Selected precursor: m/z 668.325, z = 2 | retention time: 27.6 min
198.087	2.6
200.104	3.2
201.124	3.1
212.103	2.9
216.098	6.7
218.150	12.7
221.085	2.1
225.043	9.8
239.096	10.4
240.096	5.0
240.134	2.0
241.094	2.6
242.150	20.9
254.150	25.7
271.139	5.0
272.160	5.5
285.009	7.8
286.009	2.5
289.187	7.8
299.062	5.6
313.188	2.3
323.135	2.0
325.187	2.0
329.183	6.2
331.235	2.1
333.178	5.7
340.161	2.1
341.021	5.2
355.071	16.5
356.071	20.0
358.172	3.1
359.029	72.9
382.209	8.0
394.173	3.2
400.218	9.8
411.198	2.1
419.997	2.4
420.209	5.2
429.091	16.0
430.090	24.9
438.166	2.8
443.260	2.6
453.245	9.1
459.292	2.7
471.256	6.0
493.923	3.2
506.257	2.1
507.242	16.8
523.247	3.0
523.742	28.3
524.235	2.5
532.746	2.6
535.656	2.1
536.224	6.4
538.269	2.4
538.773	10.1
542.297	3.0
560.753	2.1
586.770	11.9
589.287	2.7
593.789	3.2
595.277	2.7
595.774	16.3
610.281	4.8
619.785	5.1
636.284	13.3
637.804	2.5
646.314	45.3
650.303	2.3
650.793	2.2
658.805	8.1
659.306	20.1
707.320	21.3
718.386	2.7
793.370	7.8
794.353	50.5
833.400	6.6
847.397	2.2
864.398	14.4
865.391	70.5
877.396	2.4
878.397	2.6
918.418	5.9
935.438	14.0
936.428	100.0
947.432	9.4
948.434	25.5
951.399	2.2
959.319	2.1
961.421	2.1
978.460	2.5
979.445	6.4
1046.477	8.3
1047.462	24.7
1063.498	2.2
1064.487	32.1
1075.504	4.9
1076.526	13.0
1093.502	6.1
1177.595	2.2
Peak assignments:
int. QA	200.10
int. SI	201.12
int. IQ	242.15
b3-H2O	254.15
int. QAA	271.14
b3	272.16
int. IQA	313.19
int. SIQ	329.18
y3	333.18
int. QAAS	358.17
b4-H2O	382.21
b4	400.22
y4	420.21
a5	443.26
b5-H2O	453.25
b5	471.26
y5	507.24
y11-H2O++	523.74
y11-NH3++	524.24
y11++	532.75
b6	542.30
y12++	589.29
y6	636.28
y7	707.32
y8	794.35
y9	865.39
y10-H2O	918.42
y10	936.43
y11-H2O	1046.48
y11-NH3	1047.46
y11	1064.49
Call: ASIQAASAESSGQ[+0.9840]K, firm
Monoisotopic mass: 1334.6314 Da; Intensity explained: 48%; From protein: Deoxynucleotidyltransferase terminal-interacting protein 2 (DNTTIP2, Q5QJE6)

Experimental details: organism=Homo sapiens. Conditions of this sample: run type: fraction series; material: cell lysate tryptic digest; method: 2D SCX-RP UHPLC-MS/MS, short gradients; fraction: SCX 5 mM salt step. The peptides come from proteins digested with trypsin. Dissociation method: HCD.